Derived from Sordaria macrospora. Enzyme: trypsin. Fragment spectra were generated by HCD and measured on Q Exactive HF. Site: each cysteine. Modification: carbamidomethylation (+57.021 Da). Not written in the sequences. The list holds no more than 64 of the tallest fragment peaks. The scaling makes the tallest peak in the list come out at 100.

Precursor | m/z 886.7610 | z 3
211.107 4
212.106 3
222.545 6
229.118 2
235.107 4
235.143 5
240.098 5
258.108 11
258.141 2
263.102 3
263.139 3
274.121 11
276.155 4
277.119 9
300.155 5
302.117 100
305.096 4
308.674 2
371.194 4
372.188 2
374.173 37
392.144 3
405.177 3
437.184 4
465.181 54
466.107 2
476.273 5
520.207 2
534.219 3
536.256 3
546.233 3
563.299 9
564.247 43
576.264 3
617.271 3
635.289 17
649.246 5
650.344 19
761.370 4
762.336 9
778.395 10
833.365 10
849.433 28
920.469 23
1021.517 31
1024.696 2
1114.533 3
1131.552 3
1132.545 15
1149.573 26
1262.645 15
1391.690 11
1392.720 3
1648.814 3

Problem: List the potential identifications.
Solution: (fo)-LCYVALDFEQEIQTAAQSSSLEK
Confidence: 0.90
Next best: n/a

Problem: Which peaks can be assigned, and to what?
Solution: 276.155 is y2; 476.273 is y4; 563.299 is y5; 650.344 is y6; 778.395 is y7; 849.433 is y8; 920.469 is y9; 1021.517 is y10; 1149.573 is y11; 1262.645 is y12; 1391.690 is y13; 1648.814 is y15; 302.117 is b2; 465.181 is b3; 564.247 is b4; 635.289 is b5; 258.141 is y2-18; 761.370 is y7-17; 1131.552 is y11-18; 1132.545 is y11-17; 546.233 is b4-18; 617.271 is b5-18; 274.121 is a2; 437.184 is a3; 536.256 is a4; 229.118 is int. LD; 235.107 is int. DF-28; 235.143 is int. YV-28; 240.098 is int. EQ-18; 258.108 is int. EQ; 263.102 is int. DF; 263.139 is int. YV; 277.119 is int. FE; 300.155 is int. ALD; 371.194 is int. QEI; 372.188 is int. QTAA; 392.144 is int. DFE; 405.177 is int. FEQ; 520.207 is int. DFEQ; 534.219 is int. FEQE

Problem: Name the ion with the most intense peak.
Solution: The signal at m/z 302.117 is annotated b2: the first 2 residues (LC), charge 1+.

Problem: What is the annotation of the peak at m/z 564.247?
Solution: m/z 564.247 corresponds to b4, i.e. the first 4 residues (LCYV), charge 1+.